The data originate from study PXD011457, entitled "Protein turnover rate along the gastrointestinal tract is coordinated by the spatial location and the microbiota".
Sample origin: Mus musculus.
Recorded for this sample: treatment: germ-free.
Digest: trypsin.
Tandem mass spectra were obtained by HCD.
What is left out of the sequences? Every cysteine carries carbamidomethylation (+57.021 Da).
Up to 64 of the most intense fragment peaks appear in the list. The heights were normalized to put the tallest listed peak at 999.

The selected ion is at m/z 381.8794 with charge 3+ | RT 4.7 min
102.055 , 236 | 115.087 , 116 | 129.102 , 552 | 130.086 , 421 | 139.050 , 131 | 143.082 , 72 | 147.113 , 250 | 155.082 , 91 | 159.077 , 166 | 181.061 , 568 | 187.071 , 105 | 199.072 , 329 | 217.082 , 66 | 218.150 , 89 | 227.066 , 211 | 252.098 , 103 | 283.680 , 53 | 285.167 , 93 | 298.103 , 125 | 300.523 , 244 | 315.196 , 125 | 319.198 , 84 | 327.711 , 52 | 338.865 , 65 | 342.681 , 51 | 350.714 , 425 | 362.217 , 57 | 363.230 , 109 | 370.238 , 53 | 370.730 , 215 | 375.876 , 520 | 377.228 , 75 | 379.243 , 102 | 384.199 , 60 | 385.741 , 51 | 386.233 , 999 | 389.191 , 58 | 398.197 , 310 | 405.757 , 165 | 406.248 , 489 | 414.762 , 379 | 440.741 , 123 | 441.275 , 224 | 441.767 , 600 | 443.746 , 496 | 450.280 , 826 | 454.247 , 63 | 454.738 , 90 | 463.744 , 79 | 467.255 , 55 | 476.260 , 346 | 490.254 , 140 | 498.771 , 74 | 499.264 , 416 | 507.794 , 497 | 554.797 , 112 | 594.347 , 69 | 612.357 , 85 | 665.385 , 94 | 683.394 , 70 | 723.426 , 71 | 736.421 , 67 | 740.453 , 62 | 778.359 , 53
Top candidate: EDAANRRLAK
Estimated confidence: 99%
Precursor mass error: +0.7 ppm
Matched intensity: 56%
Bond coverage: 6 of 9
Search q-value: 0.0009
Protein: Gelsolin (Gsn, P13020)
Protein's organism: Mus musculus
Observed mass: 1142.616 Da
Assignments: 102.055 is a1; 115.087 is internal AA-CO; 129.102 is y1-H2O; 130.086 is y1-NH3; 143.082 is internal AA; 147.113 is y1; 159.077 is internal DA-CO; 187.071 is internal DA; 217.082 is a2; 218.150 is y2; 227.066 is b2-H2O; 298.103 is b3-H2O; 300.523 is y8^3; 338.865 is y9^3; 370.730 is y6-NH3^2; 375.876 is p-H2O^3; 379.243 is y6^2; 398.197 is b7-H2O^2; 406.248 is y7-NH3^2; 414.762 is y7^2; 441.767 is y8-NH3^2; 450.280 is y8^2; 454.738 is b8-H2O^2; 463.744 is b8^2; 490.254 is b9-H2O^2; 499.264 is b9^2; 507.794 is y9^2; 740.453 is y6-NH3